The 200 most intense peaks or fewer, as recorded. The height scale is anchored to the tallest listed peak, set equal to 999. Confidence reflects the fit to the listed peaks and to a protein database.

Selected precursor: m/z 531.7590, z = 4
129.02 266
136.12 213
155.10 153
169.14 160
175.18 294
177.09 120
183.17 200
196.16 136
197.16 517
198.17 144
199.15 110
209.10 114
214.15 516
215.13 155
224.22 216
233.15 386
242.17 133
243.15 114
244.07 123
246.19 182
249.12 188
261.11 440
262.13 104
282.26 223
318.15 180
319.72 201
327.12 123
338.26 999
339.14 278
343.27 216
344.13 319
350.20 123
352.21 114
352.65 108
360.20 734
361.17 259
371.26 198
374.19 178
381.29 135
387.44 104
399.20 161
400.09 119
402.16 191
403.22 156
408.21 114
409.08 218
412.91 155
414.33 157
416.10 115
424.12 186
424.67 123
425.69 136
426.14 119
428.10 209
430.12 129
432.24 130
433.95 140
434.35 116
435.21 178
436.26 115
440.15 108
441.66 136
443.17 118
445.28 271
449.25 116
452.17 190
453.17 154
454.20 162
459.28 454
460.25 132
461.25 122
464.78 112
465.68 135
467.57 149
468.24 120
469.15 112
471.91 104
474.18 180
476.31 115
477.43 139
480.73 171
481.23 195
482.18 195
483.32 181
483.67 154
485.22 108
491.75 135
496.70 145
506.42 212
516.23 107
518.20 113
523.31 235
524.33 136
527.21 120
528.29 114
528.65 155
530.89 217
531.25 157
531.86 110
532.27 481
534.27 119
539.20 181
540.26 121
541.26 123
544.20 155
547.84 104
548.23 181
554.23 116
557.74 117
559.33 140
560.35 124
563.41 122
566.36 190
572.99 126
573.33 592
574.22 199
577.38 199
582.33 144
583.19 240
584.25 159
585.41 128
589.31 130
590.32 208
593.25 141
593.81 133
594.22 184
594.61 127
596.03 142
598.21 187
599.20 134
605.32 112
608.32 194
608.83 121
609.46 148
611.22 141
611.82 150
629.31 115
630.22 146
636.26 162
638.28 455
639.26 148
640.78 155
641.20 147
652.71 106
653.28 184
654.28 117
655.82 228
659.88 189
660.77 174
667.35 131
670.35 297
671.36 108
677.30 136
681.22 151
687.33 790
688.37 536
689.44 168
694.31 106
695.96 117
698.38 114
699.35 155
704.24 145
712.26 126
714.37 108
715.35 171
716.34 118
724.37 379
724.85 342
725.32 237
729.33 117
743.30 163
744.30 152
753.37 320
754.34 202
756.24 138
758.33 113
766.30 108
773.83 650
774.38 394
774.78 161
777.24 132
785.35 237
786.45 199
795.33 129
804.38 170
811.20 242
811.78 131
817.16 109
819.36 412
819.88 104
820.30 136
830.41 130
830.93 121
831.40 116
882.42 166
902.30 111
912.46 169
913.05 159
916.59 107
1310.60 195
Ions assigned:
136.12 → immonium Y
175.18 → y1
338.26 → y2
638.28 → y5
639.26 → y5 isotope
677.30 → b6
724.37 → y12++
753.37 → y6
754.34 → y6 isotope
773.83 → y13++
882.42 → y7
1310.60 → y11
What it could be:
- FGPYIVHDQGKEDGKDYR, probability 99%
Calculated monoisotopic mass: 2123.0072 Da | Precursor mass error: -0.2 ppm | Share of listed intensity explained: 11% | Observed mass: 2123.007 Da

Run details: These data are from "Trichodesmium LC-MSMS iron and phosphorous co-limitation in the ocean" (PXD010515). Origin (species): Trichodesmium erythraeum IMS101. Recorded for this sample: strain: IMS101. The protease used was trypsin. MS instrument: Orbitrap Fusion. MS2 resolution: low (0.5 m/z tolerance).